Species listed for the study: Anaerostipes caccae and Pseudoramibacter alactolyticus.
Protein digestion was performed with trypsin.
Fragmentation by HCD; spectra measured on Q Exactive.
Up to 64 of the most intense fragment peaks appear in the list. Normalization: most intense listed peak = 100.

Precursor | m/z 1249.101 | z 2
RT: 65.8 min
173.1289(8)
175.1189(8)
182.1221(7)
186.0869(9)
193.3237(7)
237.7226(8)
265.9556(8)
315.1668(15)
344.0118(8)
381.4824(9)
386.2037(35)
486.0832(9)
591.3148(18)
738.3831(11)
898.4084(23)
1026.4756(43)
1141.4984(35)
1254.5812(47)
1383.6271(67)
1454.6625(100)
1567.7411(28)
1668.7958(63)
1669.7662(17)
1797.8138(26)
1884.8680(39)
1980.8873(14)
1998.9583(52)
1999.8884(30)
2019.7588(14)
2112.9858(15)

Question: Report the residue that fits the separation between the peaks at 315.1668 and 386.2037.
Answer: A residue mass of 71.0371, that of alanine (A), matches the observed gap of 71.0369.

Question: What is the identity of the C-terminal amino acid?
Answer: It is arginine (R).

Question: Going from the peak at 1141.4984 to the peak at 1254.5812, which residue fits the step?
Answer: The gap amounts to 113.0828; the matching residue is leucine or isoleucine (L/I) at residue mass 113.0841.

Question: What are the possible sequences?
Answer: SLNALNSETLAELDQC(cam)FSEISR
Confidence: 99%

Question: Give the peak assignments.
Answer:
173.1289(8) [a2]
175.1189(8) [y1]
182.1221(7) [unknown]
186.0869(9) [int(NA)]
193.3237(7) [unknown]
237.7226(8) [unknown]
265.9556(8) [unknown]
315.1668(15) [b3]
344.0118(8) [unknown]
381.4824(9) [unknown]
386.2037(35) [b4]
486.0832(9) [unknown]
591.3148(18) [y5]
738.3831(11) [y6]
898.4084(23) [y7]
1026.4756(43) [y8]
1141.4984(35) [y9]
1254.5812(47) [y10]
1383.6271(67) [y11]
1454.6625(100) [y12]
1567.7411(28) [y13]
1668.7958(63) [y14]
1669.7662(17) [unknown]
1797.8138(26) [y15]
1884.8680(39) [y16]
1980.8873(14) [y17-H2O]
1998.9583(52) [unknown]
1999.8884(30) [unknown]
2019.7588(14) [unknown]
2112.9858(15) [unknown]

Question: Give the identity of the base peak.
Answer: m/z 1454.6625, ion y12, the last 12 residues (AELDQCFSEISR), charge 1+.

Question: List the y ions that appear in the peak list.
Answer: y1, y5, y6, y7, y8, y9, y10, y11, y12, y13, y14, y15 and y16.